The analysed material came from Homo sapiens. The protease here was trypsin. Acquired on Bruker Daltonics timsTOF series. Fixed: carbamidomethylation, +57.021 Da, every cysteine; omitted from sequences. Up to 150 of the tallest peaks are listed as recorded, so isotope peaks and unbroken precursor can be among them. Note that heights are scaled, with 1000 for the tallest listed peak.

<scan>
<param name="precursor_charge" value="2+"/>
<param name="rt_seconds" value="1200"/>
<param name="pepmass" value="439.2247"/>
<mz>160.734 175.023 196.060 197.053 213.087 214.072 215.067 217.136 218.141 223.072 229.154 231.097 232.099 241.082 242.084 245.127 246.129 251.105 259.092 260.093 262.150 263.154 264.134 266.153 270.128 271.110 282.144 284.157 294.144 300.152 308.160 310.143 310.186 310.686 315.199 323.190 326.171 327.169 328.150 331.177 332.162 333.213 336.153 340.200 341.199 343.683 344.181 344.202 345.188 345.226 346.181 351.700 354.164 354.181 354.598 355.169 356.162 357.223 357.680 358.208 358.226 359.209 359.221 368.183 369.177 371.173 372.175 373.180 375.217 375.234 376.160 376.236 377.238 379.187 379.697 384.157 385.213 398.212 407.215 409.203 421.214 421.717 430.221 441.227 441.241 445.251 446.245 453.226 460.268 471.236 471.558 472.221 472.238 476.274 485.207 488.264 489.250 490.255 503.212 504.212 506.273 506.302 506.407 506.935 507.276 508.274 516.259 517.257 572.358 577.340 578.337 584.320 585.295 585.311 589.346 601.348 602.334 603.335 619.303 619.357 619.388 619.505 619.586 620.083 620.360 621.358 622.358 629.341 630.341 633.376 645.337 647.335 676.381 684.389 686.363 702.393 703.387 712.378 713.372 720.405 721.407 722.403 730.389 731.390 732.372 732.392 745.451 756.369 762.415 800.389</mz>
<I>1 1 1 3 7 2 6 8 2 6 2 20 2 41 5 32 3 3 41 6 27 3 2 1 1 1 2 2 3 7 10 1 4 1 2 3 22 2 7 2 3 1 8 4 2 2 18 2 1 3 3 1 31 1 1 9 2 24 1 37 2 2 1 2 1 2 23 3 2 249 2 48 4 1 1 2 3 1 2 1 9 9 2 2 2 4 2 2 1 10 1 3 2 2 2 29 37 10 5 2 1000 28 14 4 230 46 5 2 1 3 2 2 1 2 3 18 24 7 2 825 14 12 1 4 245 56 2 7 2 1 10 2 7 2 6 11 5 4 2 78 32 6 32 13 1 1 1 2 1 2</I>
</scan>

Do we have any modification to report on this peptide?
Yes (acetylation on the N-terminus).

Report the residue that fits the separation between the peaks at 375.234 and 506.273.
The observed gap, 131.039, agrees with the residue mass of methionine (M), 131.040.

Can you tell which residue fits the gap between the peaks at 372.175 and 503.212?
Between the peaks lies a gap of 131.037, matching methionine (M), for which the residue mass is 131.040.

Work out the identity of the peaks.
- 262.15: y(2) +SR
- 375.23: y(3) +I
- 506.27: y(4) +M
- 619.36: y(5) +L
- 310.19: y(5)++
- 720.41: y(6) +T
- 259.09: b(2) +[Acetyl]-DT
- 372.18: b(3) +L
- 503.21: b(4) +M
- 245.13: y(2)-NH3
- 357.22: y(3)-H2O
- 358.21: y(3)-NH3
- 488.26: y(4)-H2O
- 489.25: y(4)-NH3
- 601.35: y(5)-H2O
- 602.33: y(5)-NH3
- 702.39: y(6)-H2O
- 351.70: y(6)-H2O++
- 241.08: b(2)-H2O
- 354.16: b(3)-H2O
- 485.21: b(4)-H2O
- 231.10: a(2)
- 344.18: a(3)
- 430.22: precursor-H2O++
- 332.16: internal MIS
- 346.18: internal TLM
- 232.10: a(2) isotope
- 242.08: b(2)-H2O isotope
- 246.13: y(2)-NH3 isotope
- 260.09: b(2) isotope
- 263.15: y(2) isotope
- 310.69: y(5)++ isotope
- 355.17: b(3)-H2O isotope
- 358.23: y(3)-H2O isotope
- 359.21: y(3)-NH3 isotope
- 373.18: b(3) isotope
- 376.24: y(3) isotope
- 377.24: y(3) 2nd isotope
- 490.26: y(4)-NH3 isotope
- 504.21: b(4) isotope
- 603.34: y(5)-NH3 isotope
- 721.41: y(6) isotope

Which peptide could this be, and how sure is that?
[Acetyl]-DTLMISR - probable